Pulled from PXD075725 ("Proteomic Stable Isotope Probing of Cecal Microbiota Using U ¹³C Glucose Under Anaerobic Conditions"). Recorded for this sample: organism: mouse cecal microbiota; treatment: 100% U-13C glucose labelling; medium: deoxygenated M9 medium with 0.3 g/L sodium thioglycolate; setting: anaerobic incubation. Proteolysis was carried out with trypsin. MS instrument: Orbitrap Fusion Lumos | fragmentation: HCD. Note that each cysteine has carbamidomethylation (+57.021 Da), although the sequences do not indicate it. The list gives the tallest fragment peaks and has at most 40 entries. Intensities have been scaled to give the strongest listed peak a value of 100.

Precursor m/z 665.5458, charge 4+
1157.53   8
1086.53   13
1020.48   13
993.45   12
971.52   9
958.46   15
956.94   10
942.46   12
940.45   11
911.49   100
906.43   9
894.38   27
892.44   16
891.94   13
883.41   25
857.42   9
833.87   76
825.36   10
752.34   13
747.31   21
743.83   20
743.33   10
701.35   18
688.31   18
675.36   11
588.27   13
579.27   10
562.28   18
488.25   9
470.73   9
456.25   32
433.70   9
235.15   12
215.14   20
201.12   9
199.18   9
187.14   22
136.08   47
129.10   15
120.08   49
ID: NKTGEGCFVYQSMHNACLNLCR
Reliability: 0.90
Share of listed intensity explained: 52% | Bond coverage: 10 of 21 | Measured neutral mass: 2658.154 Da
Peak labels:
1157.53   8 (y9+)
1086.53   13 (unassigned)
1020.48   13 (y8+)
993.45   12 (b9+)
971.52   9 (unassigned)
958.46   15 (unassigned)
956.94   10 (y15++)
942.46   12 (unassigned)
940.45   11 (unassigned)
911.49   100 (unassigned)
906.43   9 (y7+)
894.38   27 (b8+)
892.44   16 (unassigned)
891.94   13 (unassigned)
883.41   25 (y14++)
857.42   9 (unassigned)
833.87   76 (y13++)
825.36   10 (y13-NH3++)
752.34   13 (y12++)
747.31   21 (b7+)
743.83   20 (y12-NH3++)
743.33   10 (y12-H2O++)
701.35   18 (unassigned)
688.31   18 (y11++)
675.36   11 (y5+)
588.27   13 (unassigned)
579.27   10 (y9++)
562.28   18 (y4+)
488.25   9 (unassigned)
470.73   9 (unassigned)
456.25   32 (unassigned)
433.70   9 (unassigned)
235.15   12 (unassigned)
215.14   20 (unassigned)
201.12   9 (unassigned)
199.18   9 (unassigned)
187.14   22 (unassigned)
136.08   47 (immonium Y)
129.10   15 (unassigned)
120.08   49 (immonium F)